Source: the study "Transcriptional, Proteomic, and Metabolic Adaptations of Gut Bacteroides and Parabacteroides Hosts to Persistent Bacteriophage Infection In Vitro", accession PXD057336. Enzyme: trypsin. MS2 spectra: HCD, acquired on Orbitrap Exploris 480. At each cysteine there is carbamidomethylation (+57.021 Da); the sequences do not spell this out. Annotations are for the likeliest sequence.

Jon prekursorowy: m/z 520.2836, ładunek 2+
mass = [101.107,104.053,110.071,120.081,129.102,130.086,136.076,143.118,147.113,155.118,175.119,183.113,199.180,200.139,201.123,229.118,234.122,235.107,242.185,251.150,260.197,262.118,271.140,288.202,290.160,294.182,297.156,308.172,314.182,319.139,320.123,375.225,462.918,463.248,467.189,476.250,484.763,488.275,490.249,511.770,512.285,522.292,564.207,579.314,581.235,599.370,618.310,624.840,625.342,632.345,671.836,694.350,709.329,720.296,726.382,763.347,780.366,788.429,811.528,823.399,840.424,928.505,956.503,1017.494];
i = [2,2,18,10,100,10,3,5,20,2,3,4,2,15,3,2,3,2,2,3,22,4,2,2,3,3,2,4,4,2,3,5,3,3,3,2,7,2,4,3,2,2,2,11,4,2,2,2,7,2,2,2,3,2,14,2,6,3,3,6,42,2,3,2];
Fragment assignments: 147.113 = y1, 260.197 = y2, 375.225 = y3, 522.292 = y4, 579.314 = y5, 290.160 = y5²⁺, 726.382 = y6, 840.424 = y7, 484.763 = y8²⁺, 200.139 = b2, 314.182 = b3, 780.366 = b7, 129.102 = y1-H2O, 130.086 = y1-NH3, 242.185 = y2-H2O, 823.399 = y7-NH3, 476.250 = y8-NH3²⁺, 183.113 = b2-NH3, 297.156 = b3-NH3, 763.347 = b7-NH3, 511.770 = precursor-NH3²⁺, 201.123 = internal DL-CO, 229.118 = internal DL, 234.122 = internal NF-CO, 262.118 = internal NF, 319.139 = internal NFG, 320.123 = internal GFD, 467.189 = internal FGFD, 101.107 = immonium K, 120.081 = immonium F
Match: AKNFGFDLK
Conf.: secure
Mods: none | Chemical formula: C49H74N12O13 | Calculated mass: 1038.5498 Da | Precursor error: +2.7 ppm | Share of listed intensity explained: 75% | Backbone bonds with an ion: 8 of 8 | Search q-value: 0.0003 | Source protein: Bifunctional purine biosynthesis protein PurH (purH, A0A415A727) | Location: 439-447 | Protein's organism: Bacteroides intestinalis | Neutral mass: 1038.553 Da | Order not fixed by the main ion series: none